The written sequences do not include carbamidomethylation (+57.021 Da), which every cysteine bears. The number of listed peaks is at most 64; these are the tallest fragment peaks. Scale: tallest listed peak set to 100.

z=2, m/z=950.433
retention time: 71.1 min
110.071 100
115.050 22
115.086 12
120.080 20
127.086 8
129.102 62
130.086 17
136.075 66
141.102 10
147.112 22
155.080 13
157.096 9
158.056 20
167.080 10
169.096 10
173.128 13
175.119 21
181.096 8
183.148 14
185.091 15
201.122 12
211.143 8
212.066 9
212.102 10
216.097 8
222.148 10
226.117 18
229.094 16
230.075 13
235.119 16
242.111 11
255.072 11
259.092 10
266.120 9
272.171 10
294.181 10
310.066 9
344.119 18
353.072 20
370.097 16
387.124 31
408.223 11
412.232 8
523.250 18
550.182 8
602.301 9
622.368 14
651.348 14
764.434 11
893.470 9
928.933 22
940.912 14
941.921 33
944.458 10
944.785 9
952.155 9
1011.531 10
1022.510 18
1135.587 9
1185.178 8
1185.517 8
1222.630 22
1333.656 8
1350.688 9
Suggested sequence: [+43.0058]-NNDYQSIEELKDNFK
Assignment confidence: likely
Interpreted peaks: Y immonium = 136.08, y1-18 = 129.10, precursor-17^2+ = 941.92, b3 = 387.12, y1 = 147.11, y10 = 1222.63, b1 = 158.06, F immonium = 120.08, y4 = 523.25, y8 = 1022.51, y1-17 = 130.09, b3-17 = 370.10, y5 = 651.35, y6 = 764.43, b2-17 = 255.07, y3 = 408.22, y2 = 294.18, y9 = 1135.59, y7 = 893.47, y11 = 1350.69, y11-17 = 1333.66, b4 = 550.18

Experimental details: The sample was taken from Homo sapiens. Sample details: strain: Expi293F; material: purified recombinant PBAF complex bound to acetylated nucleosome; treatment: DSS cross-linking with ADP-BeF3. Proteolysis: trypsin. Data were collected with HCD fragmentation on Q Exactive.